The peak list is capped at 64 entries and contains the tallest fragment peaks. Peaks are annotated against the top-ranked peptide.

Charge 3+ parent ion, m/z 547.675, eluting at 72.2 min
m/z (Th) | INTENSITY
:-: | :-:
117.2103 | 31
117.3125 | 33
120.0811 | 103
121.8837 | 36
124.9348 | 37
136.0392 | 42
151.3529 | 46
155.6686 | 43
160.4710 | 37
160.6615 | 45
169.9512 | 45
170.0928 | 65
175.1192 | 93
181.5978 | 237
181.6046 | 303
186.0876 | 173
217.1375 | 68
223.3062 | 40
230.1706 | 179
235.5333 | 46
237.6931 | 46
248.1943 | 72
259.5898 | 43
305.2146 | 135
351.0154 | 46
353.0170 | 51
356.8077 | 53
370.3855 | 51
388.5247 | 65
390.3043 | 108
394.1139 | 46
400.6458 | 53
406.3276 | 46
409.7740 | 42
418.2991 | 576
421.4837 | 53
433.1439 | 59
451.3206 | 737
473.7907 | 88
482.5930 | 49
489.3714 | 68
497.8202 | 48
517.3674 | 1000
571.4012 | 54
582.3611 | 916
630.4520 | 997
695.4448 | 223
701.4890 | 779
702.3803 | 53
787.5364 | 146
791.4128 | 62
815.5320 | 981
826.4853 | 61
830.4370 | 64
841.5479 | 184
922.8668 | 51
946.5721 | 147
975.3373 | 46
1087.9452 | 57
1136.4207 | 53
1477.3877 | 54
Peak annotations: 186.09: internal AN | 305.21: intact tag | 390.30: a1+ | 418.30: b1+ | 451.32: y1+ | 489.37: a2+ | 517.37: b2+ | 582.36: y2+ | 630.45: b3+ | 695.44: y3+ | 701.49: b4+ | 787.54: a5+ | 815.53: b5+ | 826.49: y4+ | 946.57: b6+
Best hit: [TMTpro]-LVLANMLMK[TMTpro], firm
Calculated monoisotopic mass: 1640.0014 Da
Matched intensity: 69%
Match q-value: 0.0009
Source protein: COP9 signalosome complex subunit 2 (Cops2, P61202)
Residues: 280-288
Residues the ladder does not order: none

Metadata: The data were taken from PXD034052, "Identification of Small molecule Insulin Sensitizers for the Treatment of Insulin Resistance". The specimen is from Mus musculus. Reduction, alkylation, SP3 cleanup, trypsin/Lys-C digestion, TMTpro-16plex labelling, pooling, basic pH reverse-phase fractionation (24 fractions, 12 analysed), stage-tip desalting, LC-MS/MS on Orbitrap Eclipse. Protein cleavage by trypsin. Acquired on Orbitrap Eclipse with HCD.